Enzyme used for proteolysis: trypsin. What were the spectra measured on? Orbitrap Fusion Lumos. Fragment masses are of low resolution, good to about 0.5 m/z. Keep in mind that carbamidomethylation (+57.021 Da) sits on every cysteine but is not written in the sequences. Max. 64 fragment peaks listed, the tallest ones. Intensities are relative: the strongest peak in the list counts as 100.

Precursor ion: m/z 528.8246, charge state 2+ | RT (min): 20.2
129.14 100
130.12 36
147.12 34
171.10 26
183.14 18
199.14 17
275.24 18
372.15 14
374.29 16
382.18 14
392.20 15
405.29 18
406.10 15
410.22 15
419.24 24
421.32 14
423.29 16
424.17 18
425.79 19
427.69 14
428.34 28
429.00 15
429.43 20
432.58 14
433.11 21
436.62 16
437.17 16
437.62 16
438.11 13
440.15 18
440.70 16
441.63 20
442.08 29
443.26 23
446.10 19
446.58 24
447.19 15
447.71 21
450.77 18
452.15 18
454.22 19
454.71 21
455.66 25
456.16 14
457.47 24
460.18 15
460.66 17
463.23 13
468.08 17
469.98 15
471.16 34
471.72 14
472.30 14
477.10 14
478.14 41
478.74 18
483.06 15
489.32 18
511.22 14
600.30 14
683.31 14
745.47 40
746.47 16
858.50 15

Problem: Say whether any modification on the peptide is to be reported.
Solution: No reportable modification.

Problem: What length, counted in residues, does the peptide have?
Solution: 9 amino acid residues.

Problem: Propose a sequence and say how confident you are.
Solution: TPIKQDVKK (0.99)

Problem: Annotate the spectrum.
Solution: 129.14 is y1-18 | 478.14 is y8^2 | 745.47 is y6 | 147.12 is y1 | 171.10 is a2 | 489.32 is y4 | 275.24 is y2 | 199.14 is b2 | 746.47 is y6 isotope | 374.29 is y3 | 423.29 is b4-17 | 858.50 is y7 | 683.31 is b6

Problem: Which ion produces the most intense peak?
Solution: What appears at m/z 129.14 is y1-18, namely the last residue (K), charge 1+ after loss of water.

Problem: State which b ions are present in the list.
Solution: b2 and b6.

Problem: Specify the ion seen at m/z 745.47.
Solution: m/z 745.47 represents y6, namely the last 6 residues (KQDVKK), charge 1+.

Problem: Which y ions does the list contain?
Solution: y1, y2, y3, y4, y6, y7 and y8.